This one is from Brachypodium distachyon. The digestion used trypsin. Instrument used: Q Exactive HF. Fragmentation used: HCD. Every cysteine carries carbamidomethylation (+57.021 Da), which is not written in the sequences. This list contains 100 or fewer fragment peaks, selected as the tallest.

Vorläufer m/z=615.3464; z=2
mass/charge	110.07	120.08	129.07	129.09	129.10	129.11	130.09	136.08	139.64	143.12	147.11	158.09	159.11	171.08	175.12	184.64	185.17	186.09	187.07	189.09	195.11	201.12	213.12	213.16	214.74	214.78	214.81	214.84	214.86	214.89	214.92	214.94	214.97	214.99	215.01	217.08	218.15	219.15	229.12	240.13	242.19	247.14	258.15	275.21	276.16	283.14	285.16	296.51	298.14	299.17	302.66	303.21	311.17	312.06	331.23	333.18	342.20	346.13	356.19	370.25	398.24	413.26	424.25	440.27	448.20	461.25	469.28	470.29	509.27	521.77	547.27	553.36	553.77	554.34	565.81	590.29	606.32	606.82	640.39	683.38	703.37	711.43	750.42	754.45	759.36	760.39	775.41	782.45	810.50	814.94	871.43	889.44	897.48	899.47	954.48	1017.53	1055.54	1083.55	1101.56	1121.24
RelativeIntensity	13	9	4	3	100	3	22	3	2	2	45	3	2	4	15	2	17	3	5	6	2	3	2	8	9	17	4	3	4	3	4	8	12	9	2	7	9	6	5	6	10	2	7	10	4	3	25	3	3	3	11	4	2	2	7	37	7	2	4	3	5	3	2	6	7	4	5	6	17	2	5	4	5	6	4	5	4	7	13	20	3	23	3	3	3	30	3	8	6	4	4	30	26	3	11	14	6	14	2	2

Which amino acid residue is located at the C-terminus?
The residue is arginine (R).

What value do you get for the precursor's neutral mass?
By the relation M = (m/z − 1.00728) × 2, M is 1228.678 Da.

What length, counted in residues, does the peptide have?
11 residues.

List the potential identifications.
* VLKEGLEQTGR (99%)

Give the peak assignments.
- y8, 889.44
- y7, 760.39
- y9(2+), 509.27
- a2, 185.17
- y1, 175.12
- y9, 1017.53
- b6, 640.39
- b2, 213.16
- b4, 470.29
- y5, 590.29
- y10(2+), 565.81
- y8-H2O, 871.43
- y4, 461.25
- immonium R, 129.11
- y6, 703.37
- y1-NH3, 158.09